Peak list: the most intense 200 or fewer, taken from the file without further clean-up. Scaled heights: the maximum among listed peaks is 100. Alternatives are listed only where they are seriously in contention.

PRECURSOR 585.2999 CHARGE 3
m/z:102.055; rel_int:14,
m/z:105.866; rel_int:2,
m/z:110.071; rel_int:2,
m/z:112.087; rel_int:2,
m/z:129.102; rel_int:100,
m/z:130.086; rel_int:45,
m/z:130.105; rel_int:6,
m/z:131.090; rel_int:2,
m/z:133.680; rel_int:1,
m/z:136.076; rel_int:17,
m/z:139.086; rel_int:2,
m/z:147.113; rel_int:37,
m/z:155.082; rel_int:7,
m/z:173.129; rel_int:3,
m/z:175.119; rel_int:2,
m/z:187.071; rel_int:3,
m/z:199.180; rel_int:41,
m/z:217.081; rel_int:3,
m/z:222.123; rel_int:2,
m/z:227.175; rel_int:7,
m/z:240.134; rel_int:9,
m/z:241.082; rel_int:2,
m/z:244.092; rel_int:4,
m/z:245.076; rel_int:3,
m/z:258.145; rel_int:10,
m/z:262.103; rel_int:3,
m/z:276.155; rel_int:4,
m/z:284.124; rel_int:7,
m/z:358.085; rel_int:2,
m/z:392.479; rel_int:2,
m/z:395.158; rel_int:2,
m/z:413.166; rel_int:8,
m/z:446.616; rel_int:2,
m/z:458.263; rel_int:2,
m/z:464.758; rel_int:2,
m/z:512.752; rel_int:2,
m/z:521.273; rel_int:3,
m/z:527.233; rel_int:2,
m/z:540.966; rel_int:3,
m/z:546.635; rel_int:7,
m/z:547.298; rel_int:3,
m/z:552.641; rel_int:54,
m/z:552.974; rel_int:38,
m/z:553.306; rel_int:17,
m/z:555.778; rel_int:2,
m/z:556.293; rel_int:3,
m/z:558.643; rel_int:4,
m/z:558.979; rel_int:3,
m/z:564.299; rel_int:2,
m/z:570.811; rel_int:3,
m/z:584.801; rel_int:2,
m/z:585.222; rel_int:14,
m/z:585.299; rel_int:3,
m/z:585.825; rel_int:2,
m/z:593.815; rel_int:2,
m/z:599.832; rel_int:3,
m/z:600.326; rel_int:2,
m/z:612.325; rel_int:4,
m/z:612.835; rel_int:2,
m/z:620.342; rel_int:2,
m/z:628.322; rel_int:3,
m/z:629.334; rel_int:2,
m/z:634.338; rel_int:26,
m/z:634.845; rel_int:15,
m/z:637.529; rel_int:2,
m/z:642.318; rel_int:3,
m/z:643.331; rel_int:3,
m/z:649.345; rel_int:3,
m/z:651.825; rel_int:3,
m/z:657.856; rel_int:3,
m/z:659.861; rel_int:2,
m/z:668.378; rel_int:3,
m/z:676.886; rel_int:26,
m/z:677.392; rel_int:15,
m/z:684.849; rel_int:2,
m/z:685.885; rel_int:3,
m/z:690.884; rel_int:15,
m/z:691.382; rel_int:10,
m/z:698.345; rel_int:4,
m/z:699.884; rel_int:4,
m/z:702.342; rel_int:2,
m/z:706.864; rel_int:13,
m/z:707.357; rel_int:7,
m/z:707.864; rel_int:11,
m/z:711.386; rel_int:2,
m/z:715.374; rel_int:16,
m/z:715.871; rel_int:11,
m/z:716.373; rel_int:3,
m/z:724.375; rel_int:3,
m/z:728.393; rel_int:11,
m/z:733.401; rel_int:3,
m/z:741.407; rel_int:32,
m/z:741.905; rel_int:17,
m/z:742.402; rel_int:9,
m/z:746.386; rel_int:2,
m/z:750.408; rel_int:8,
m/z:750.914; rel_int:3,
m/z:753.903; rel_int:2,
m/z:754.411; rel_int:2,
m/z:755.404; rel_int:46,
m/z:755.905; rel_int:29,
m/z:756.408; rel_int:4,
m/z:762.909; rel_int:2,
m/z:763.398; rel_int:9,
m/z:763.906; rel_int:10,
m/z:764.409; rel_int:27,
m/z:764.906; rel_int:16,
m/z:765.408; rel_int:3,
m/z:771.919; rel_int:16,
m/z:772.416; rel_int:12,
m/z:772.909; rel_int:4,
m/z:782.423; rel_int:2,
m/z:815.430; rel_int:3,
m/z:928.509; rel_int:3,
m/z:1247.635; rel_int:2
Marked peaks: immonium E at 102.055, immonium R-NH3 at 112.087, y1-H2O at 129.102, y1-NH3 at 130.086, y1-H2O isotope at 130.105, y1-NH3 isotope at 131.090, y1 at 147.113, a2 at 199.180, internal-ES at 217.081, b2 at 227.175, y2-H2O at 258.145, y2 at 276.155, y4-H3PO4 at 458.263, b8++ at 464.758, precursor-H3PO4+++ at 552.641, precursor-H3PO4+++ isotope at 552.974, precursor-H3PO4+++ 2nd isotope at 553.306, precursor+++ at 585.299, b10++ at 599.832, b11-H3PO4++ at 634.338, b11-H3PO4++ isotope at 634.845, y11-H3PO4++ at 657.856, b12-H3PO4++ at 690.884, b12-H3PO4++ isotope at 691.382, y12-H3PO4++ at 715.374, y12-H3PO4++ isotope at 715.871, y12-H3PO4++ 2nd isotope at 716.373, b6 at 728.393, b13-H3PO4++ at 755.404, b13-H3PO4++ isotope at 755.905, b13-H3PO4++ 2nd isotope at 756.408, y13-H3PO4++ at 771.919, y13-H3PO4++ isotope at 772.416, b7 at 815.430, b8 at 928.509
Peptide call: LIDRTESLNRS[+79.9663]IEK (confidence 99%)
PTMs: phosphorylation on S11
Chemical formula: C70H125N22O28P
Mass error: +0.4 ppm
Measured neutral mass: 1752.878 Da
Order not fixed by the main ion series: D3-E6, N9-R10, S11-I12

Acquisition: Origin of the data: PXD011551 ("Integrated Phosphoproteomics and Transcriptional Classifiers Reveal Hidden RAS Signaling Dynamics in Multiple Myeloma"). The biological source of the sample is Homo sapiens. Recorded for this sample: health: multiple myeloma; strain: AMO-1; extract: phosphopeptide enrichment (Fe3+-IMAC). For digestion, trypsin was used. Instrument and fragmentation method: Q Exactive Plus, HCD.